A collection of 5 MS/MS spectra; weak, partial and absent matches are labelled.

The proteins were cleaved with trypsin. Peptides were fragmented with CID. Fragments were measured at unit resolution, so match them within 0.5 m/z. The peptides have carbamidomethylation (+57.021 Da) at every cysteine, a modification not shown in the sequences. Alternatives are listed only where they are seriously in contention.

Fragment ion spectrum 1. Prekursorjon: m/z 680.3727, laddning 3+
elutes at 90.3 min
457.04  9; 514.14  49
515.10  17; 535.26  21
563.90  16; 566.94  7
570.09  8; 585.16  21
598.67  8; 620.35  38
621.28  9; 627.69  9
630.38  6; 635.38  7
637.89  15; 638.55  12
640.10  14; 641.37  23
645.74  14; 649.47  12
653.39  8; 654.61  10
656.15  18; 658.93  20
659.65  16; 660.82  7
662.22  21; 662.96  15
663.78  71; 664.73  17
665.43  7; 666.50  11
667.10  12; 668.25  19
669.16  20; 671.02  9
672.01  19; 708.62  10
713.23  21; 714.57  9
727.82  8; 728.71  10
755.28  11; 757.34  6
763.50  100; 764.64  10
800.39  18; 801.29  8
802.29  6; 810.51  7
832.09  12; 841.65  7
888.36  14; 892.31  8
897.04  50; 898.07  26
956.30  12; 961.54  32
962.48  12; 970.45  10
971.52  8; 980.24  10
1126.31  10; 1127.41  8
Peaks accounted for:
| m/z | ion |
|---|---|
| 514.14 | y5 |
| 515.10 | y5 iso1 |
| 535.26 | b11^2 |
| 563.90 | b12^2 |
| 585.16 | y6 |
| 620.35 | b13^2 |
| 640.10 | b7-H2O |
| 663.78 | b14^2 |
| 713.23 | y7 |
| 727.82 | b15^2 |
| 757.34 | b8 |
| 763.50 | b16^2 |
| 800.39 | y8 |
| 801.29 | y8 iso1 |
| 897.04 | b19^2 |
| 956.30 | b10 |
| 961.54 | b20^2 |
| 970.45 | y10 |
| 971.52 | y10 iso1 |
| 1126.31 | b12 |
| 1127.41 | b12 iso1 |
Peptide: SGLGDDLVQALGLSKAPGLEV
P(correct): 99%
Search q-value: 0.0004

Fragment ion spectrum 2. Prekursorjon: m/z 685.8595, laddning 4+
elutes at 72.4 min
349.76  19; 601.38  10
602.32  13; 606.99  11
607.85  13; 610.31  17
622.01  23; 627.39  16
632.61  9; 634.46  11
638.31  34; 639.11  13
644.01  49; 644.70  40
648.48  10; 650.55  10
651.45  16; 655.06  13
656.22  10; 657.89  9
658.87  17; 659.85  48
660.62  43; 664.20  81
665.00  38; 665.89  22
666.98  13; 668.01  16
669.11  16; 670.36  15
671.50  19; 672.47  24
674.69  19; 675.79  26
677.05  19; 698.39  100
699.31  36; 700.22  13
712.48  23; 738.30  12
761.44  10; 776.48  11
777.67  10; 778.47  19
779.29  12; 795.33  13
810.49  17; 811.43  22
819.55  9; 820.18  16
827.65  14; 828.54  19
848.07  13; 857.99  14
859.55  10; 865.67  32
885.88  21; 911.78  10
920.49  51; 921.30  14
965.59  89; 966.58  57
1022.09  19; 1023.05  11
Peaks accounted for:
| m/z | ion |
|---|---|
| 601.38 | y5 |
| 644.01 | b16^3 |
| 698.39 | y6 |
| 699.31 | y6 iso1 |
| 712.48 | b12^2 |
| 811.43 | y7 |
| 857.99 | b14^2 |
| 865.67 | b22^3 |
| 965.59 | b16^2 |
| 1022.09 | b17^2 |
Peptide: LSRFGNAFLNRFMCSQLPNQVLK
P(correct): 99%
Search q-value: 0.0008

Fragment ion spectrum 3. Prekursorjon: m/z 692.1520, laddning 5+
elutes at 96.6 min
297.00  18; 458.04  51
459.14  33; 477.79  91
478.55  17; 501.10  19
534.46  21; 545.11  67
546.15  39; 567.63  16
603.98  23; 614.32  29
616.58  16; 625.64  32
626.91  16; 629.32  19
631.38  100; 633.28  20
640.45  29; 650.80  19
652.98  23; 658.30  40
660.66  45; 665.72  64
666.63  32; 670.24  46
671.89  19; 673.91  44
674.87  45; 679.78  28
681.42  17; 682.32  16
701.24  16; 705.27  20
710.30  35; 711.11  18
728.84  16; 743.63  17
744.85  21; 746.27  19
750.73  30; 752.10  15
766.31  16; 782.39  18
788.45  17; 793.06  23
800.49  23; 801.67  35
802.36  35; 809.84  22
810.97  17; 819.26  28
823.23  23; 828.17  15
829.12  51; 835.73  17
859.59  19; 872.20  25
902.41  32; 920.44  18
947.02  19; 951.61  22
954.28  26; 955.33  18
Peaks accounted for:
| m/z | ion |
|---|---|
| 297.00 | b4-H2O |
| 458.04 | y4 |
| 477.79 | y9^2 |
| 545.11 | y5 |
| 614.32 | y12^2 |
| 658.30 | y6 |
| 954.28 | y9 |
| 955.33 | y9 iso1 |
Peptide: AATAPLLEAVDNLSAFASNPEFSSVPAQISPEGR
P(correct): 60%

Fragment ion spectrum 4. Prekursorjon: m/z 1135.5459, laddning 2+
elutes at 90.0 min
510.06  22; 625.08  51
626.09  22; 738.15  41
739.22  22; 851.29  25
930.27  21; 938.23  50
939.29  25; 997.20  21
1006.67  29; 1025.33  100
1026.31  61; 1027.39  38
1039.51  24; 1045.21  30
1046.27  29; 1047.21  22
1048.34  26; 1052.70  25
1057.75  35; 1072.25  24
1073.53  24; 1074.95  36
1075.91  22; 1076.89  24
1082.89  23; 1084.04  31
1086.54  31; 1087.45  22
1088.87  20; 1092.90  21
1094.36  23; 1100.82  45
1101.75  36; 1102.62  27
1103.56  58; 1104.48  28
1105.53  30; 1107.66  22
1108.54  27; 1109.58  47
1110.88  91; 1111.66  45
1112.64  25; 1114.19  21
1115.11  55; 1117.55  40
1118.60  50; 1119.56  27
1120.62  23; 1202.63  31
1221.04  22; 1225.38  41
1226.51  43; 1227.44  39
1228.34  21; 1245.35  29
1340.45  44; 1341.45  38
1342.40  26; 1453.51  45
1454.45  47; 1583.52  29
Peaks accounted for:
| m/z | ion |
|---|---|
| 510.06 | y4 |
| 625.08 | y5 |
| 626.09 | y5 iso1 |
| 738.15 | y6 |
| 739.22 | y6 iso1 |
| 851.29 | y7 |
| 930.27 | b8 |
| 938.23 | y8 |
| 939.29 | y8 iso1 |
| 1025.33 | y9 |
| 1026.31 | y9 iso1 |
| 1045.21 | b9 |
| 1076.89 | y19-H2O^2 |
| 1225.38 | y11 |
| 1245.35 | b11 |
| 1340.45 | y12 |
| 1341.45 | y12 iso1 |
| 1453.51 | y13 |
| 1454.45 | y13 iso1 |
Peptide: VCSIDLEIDSLSSLLDDM[+15.9949]TK
P(correct): 90%
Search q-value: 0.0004

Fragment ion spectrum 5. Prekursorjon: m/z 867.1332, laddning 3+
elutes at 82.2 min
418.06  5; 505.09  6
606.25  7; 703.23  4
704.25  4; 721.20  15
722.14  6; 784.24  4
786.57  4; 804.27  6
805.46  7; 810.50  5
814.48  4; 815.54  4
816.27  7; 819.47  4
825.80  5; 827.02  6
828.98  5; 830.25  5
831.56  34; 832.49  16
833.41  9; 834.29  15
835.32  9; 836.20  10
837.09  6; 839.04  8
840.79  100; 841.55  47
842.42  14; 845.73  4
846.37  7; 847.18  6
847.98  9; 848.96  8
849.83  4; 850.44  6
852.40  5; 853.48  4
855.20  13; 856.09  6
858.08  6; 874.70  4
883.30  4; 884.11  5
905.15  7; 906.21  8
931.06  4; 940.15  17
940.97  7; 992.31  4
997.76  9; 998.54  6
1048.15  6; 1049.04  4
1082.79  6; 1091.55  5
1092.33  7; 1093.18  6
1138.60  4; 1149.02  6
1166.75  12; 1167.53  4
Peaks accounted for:
| m/z | ion |
|---|---|
| 418.06 | y3 |
| 505.09 | y4 |
| 703.23 | y6-H2O |
| 721.20 | y6 |
| 722.14 | y6 iso1 |
| 816.27 | y7-H2O |
| 834.29 | y7 |
| 835.32 | y7 iso1 |
| 847.98 | b16^2 |
| 852.40 | b8 |
| 940.15 | b18^2 |
| 992.31 | y9 |
| 997.76 | b19^2 |
| 1091.55 | b21^2 |
Peptide: TILKAPDIILLDEATSALDTSNER
P(correct): 90%
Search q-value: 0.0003